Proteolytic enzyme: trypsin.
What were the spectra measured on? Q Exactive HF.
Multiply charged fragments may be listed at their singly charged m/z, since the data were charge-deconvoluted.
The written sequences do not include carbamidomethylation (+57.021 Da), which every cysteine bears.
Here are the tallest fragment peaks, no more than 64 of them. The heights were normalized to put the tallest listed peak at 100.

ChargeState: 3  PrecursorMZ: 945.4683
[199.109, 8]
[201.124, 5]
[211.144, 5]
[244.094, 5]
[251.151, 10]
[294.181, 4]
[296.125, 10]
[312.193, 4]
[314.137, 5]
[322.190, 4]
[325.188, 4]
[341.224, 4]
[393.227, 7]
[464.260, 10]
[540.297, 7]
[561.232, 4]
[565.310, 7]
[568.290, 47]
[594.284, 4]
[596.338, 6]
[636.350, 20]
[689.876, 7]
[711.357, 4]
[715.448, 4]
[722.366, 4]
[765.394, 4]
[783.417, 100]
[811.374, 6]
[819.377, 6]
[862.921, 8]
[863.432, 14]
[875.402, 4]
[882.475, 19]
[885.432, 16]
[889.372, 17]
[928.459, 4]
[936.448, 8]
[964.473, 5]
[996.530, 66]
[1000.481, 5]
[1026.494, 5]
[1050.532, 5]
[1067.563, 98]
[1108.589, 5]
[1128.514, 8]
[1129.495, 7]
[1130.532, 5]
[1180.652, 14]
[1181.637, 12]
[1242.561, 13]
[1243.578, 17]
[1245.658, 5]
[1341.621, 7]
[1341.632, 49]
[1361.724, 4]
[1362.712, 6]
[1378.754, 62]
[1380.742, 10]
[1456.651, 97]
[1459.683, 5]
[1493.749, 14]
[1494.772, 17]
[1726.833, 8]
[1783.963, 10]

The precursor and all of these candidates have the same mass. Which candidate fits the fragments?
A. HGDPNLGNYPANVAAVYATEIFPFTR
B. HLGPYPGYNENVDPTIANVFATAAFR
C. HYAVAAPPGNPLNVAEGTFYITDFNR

B

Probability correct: 99%
Peak labels: 199.109: internal PT, 244.094: internal NE, 251.151: b2, 294.181: internal PTI-H2O, 296.125: internal DPT-H2O, 312.193: internal PTI, 314.137: internal DPT, 322.190: y2, 393.227: y3, 464.260: y4, 540.297: a5, 561.232: internal PGYNE, 565.310: y5, 568.290: b5, 596.338: internal PTIANV, 636.350: y6, 689.876: y13^2+, 722.366: b7, 783.417: y7, 819.377: b15-NH3^2+, 882.475: y8, 885.432: b8, 996.530: y9, 1026.494: b19^2+, 1050.532: y10-NH3, 1067.563: y10, 1128.514: b10, 1180.652: y11, 1242.561: b11, 1341.621: b12, 1361.724: y13-NH3, 1378.754: y13, 1456.651: b13